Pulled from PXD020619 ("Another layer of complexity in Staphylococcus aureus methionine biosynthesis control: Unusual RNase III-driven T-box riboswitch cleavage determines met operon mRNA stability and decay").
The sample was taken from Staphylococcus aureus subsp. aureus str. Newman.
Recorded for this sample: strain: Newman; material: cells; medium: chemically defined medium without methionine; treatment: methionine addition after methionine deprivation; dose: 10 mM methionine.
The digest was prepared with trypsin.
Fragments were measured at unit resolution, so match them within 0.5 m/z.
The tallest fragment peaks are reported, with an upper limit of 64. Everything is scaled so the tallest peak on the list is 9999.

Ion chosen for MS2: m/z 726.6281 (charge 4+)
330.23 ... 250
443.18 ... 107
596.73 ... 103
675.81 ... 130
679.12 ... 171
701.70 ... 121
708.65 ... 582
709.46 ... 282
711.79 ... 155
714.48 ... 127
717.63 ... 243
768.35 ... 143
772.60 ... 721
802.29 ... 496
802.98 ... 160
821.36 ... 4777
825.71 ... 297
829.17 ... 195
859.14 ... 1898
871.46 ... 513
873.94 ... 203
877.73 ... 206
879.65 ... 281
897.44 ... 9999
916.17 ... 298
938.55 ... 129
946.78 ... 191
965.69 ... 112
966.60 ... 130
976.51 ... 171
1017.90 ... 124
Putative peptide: TLDIGGQALHAGLIGFEHPVTGEYIER(+10) 90%
Elemental formula: C124[13C]6H201N31[15N]4O40 | Theoretical neutral mass: 2902.4853 Da | Intensity explained: 79% | Backbone bonds with an ion: 6 of 26 | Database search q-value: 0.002 | Order not fixed by the main ion series: T1-L2, G6-I14, G15-H18, P19-R27
Explained peaks:
330.23 ... 250 b3
443.18 ... 107 none
596.73 ... 103 none
675.81 ... 130 none
679.12 ... 171 none
701.70 ... 121 none
708.65 ... 582 none
709.46 ... 282 none
711.79 ... 155 none
714.48 ... 127 none
717.63 ... 243 none
768.35 ... 143 none
772.60 ... 721 y13^2
802.29 ... 496 y22^3
802.98 ... 160 none
821.36 ... 4777 y23^3
825.71 ... 297 none
829.17 ... 195 none
859.14 ... 1898 y24^3
871.46 ... 513 none
873.94 ... 203 none
877.73 ... 206 none
879.65 ... 281 none
897.44 ... 9999 y25^3
916.17 ... 298 b18^2
938.55 ... 129 none
946.78 ... 191 none
965.69 ... 112 none
966.60 ... 130 none
976.51 ... 171 none
1017.90 ... 124 none